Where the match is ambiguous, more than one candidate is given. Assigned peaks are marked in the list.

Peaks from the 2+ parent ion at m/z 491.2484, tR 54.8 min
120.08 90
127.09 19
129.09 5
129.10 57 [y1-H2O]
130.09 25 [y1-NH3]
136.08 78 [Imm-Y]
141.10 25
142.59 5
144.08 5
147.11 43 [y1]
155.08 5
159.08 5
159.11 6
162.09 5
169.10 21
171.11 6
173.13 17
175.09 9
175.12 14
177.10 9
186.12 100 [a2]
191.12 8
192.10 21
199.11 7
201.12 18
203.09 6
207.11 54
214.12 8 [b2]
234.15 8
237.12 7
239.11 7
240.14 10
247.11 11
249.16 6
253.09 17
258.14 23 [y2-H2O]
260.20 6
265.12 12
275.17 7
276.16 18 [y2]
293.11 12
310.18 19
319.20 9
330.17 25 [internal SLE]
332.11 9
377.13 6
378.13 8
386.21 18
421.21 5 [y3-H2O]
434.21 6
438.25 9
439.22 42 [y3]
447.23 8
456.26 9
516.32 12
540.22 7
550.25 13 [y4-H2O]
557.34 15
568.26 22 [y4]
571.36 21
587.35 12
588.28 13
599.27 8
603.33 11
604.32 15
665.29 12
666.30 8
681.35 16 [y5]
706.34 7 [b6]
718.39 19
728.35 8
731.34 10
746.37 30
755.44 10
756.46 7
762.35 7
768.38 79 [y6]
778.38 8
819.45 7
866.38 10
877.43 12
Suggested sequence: NVSLEYEK (confident)
Formula: C43H68N10O16
Theoretical neutral mass: 980.4815 Da
Mass error: +0.8 ppm
Cleavages seen: 6 of 7
Neutral mass: 980.482 Da
Order taken from the database: N1-V2

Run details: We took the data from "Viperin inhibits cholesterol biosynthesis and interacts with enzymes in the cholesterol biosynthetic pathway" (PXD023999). This sample is of Homo sapiens origin. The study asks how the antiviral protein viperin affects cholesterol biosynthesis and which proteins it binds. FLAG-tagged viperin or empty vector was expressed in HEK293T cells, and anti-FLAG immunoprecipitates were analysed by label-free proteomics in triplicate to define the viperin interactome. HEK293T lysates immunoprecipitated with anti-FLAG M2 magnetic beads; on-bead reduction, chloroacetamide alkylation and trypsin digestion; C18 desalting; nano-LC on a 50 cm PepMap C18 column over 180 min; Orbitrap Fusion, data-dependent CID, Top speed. Experimental condition: strain: HEK293T; material: cells; genotype: 3x-FLAG-viperin overexpression; treatment: anti-FLAG pull-down; extract: anti-FLAG immunoprecipitation. Digestion was done with trypsin. Spectra were acquired by HCD fragmentation; the instrument was Orbitrap Fusion.